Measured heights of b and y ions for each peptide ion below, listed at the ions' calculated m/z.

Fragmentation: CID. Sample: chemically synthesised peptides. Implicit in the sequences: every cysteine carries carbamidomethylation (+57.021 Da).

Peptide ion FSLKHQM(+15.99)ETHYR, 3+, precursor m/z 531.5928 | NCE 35
175.1190|0.091 (y1)
235.1077|0.109 (b2)
238.6470|0.036 (b4^2)
288.6481|0.073 (y4^2)
307.1765|0.036 (b5^2)
338.1823|0.127 (y2)
348.1918|0.055 (b3)
371.2057|0.109 (b6^2)
426.6871|0.091 (y6^2)
444.7234|0.109 (b7^2)
475.2412|0.273 (y3)
476.2867|0.218 (b4)
490.7164|0.273 (y7^2)
509.2448|0.255 (b8^2)
559.2458|0.636 (y8^2)
576.2889|0.255 (y4)
613.3456|0.109 (b5)
623.2933|0.455 (y9^2)
628.2980|0.127 (b10^2)
679.8353|1.000 (y10^2)
705.3315|0.255 (y5)
709.8297|0.091 (b11^2)
723.3513|0.818 (y11^2)
741.4042|0.055 (b6)
852.3669|0.109 (y6)
888.4396|0.036 (b7)
980.4254|0.036 (y7)

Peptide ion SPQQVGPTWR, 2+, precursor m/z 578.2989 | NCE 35
175.1190|0.020 (y1)
185.0921|0.020 (b2)
313.1506|0.030 (b3)
358.1979|0.030 (y6^2)
361.1983|0.050 (y2)
441.2092|0.160 (b4)
462.2459|0.020 (y3)
486.2565|0.130 (y8^2)
534.7829|0.180 (y9^2)
540.2776|0.400 (b5)
559.2987|0.280 (y4)
597.2991|0.090 (b6)
616.3202|1.000 (y5)
715.3886|0.340 (y6)
795.3995|0.020 (b8)
843.4471|0.220 (y7)
971.5057|0.070 (y8)
981.4789|0.020 (b9)

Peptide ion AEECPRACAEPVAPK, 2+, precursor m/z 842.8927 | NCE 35
244.1656|0.120 (y2)
315.2027|0.130 (y3)
330.1296|0.010 (b3)
414.2711|0.010 (y4)
490.1602|0.020 (b4)
511.3239|0.400 (y5)
523.2131|0.020 (b9^2)
587.7344|0.060 (b10^2)
598.3162|0.050 (y11^2)
636.2608|0.080 (b11^2)
640.3665|0.020 (y6)
678.3315|0.290 (y12^2)
685.7950|0.070 (b12^2)
711.4036|0.040 (y7)
721.3136|0.130 (b13^2)
743.3141|0.580 (b6)
769.8400|0.030 (b14^2)
807.3741|0.150 (y14^2)
814.3512|0.040 (b7)
871.4342|0.020 (y8)
942.4713|0.040 (y9)
974.3818|0.080 (b8)
1045.4189|0.060 (b9)
1098.5724|0.010 (y10)
1174.4615|0.800 (b10)
1195.6252|0.040 (y11)
1271.5143|0.010 (b11)
1370.5828|0.280 (b12)
1441.6199|1.000 (b13)